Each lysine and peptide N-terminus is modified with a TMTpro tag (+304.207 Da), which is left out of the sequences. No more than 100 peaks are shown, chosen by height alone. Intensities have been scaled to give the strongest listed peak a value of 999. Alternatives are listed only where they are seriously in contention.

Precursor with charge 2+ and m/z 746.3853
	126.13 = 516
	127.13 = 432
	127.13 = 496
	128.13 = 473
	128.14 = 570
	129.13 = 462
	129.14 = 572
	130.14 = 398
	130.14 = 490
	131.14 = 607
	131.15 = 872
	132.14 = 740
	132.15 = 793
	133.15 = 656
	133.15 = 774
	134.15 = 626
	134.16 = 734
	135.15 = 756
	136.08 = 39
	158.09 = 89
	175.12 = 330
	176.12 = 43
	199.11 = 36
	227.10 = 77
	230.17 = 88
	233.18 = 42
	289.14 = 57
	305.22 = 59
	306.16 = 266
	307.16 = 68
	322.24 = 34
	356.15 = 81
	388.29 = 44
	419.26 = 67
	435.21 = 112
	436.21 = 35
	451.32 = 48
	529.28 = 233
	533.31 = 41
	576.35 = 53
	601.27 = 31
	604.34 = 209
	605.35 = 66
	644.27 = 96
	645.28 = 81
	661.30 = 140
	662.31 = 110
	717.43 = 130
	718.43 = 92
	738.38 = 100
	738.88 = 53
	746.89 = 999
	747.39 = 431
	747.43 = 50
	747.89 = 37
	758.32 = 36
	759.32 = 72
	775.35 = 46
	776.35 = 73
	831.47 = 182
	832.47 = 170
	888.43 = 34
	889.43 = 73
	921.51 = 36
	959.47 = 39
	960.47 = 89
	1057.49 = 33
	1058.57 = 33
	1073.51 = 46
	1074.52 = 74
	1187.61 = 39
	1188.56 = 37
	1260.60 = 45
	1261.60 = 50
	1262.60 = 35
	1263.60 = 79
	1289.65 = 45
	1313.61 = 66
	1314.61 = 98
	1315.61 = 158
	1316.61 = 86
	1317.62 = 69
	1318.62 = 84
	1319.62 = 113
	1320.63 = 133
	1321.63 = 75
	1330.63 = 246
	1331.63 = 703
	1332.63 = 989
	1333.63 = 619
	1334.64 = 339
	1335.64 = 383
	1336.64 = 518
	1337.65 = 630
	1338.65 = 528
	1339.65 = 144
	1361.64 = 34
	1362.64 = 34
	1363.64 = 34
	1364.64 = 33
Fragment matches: 175.12 (y1+); 306.16 (y2+); 435.21 (y3+); 661.30 (y5+); 775.35 (y6+); 888.43 (y7+); 959.47 (y8+); 1073.51 (y9+); 419.26 (b1+); 533.31 (b2+); 604.34 (b3+); 717.43 (b4+); 831.47 (b5+); 158.09 (y1-NH3+); 289.14 (y2-NH3+); 644.27 (y5-NH3+); 758.32 (y6-NH3+); 576.35 (a3+); 356.15 (int. PEE); 305.22 (whole tag); 126.13 (tag reporter); 127.13 (tag reporter); 127.13 (tag reporter); 128.13 (tag reporter); 128.14 (tag reporter); 129.13 (tag reporter); 129.14 (tag reporter); 130.14 (tag reporter); 130.14 (tag reporter); 131.14 (tag reporter); 131.15 (tag reporter); 132.14 (tag reporter); 132.15 (tag reporter); 133.15 (tag reporter); 133.15 (tag reporter); 134.15 (tag reporter); 134.16 (tag reporter); 135.15 (tag reporter); 176.12 (y1+ 13C); 307.16 (y2+ 13C); 436.21 (y3+ 13C); 605.35 (b3+ 13C); 645.28 (y5-NH3+ 13C); 662.31 (y5+ 13C); 718.43 (b4+ 13C); 832.47 (b5+ 13C)
Suggested sequence: NNALNPEEMR, 99%
PTMs: only the fixed ones
Molecular formula: C55[13C]7H103N17[15N]2O21S
Theoretical neutral mass: 1490.7472 Da
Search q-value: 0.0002
From protein: Importin subunit alpha-7 (Kpna6, O35345)
Position in protein: 19-28
Measured neutral mass: 1490.756 Da
Residues whose order the peaks leave open: P6-E7

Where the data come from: Material from Mus musculus was analysed. Proteins were proteolysed with trypsin. The mass spectrometer used was Orbitrap Exploris 480, with HCD as the fragmentation method.